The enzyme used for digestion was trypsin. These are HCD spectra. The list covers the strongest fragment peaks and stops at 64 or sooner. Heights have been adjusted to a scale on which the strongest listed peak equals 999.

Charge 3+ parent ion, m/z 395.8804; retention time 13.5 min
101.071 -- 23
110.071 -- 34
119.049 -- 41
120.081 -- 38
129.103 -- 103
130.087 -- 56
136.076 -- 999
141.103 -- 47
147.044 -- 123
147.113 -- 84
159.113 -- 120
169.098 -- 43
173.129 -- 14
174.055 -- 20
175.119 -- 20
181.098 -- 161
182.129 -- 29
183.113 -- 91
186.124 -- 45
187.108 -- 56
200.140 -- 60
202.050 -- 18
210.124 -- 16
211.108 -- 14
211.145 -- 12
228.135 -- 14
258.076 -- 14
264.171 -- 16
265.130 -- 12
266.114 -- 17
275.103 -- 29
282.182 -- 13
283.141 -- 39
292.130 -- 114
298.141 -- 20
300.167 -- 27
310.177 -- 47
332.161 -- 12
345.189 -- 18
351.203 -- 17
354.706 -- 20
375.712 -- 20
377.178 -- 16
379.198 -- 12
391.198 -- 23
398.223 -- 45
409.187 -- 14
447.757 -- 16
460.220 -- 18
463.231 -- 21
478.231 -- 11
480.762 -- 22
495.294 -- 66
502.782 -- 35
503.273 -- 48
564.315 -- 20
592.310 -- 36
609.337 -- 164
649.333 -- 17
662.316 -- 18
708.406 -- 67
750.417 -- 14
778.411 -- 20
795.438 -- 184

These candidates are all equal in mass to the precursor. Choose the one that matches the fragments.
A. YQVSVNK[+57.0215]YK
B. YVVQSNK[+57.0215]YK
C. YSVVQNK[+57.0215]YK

A
Per candidate, the matched b and y ions number 12 for A, 4 for B and 4 for C.

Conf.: 90%
Ions assigned:
- 147.113: y1
- 310.177: y2
- 495.294: y3
- 609.337: y4
- 708.406: y5
- 354.706: y5++
- 795.438: y6
- 398.223: y6++
- 447.757: y7++
- 292.130: b2
- 391.198: b3
- 478.231: b4
- 129.103: y1-H2O
- 130.087: y1-NH3
- 592.310: y4-NH3
- 778.411: y6-NH3
- 502.782: y8-H2O++
- 503.273: y8-NH3++
- 275.103: b2-NH3
- 460.220: b4-H2O
- 159.113: int. VS-CO
- 169.098: int. VS-H2O
- 187.108: int. VS
- 200.140: int. QV-CO
- 228.135: int. QV
- 300.167: int. NK[+57.0215]
- 463.231: int. NK[+57.0215]Y
- 101.071: imm(Q)
- 136.076: imm(Y)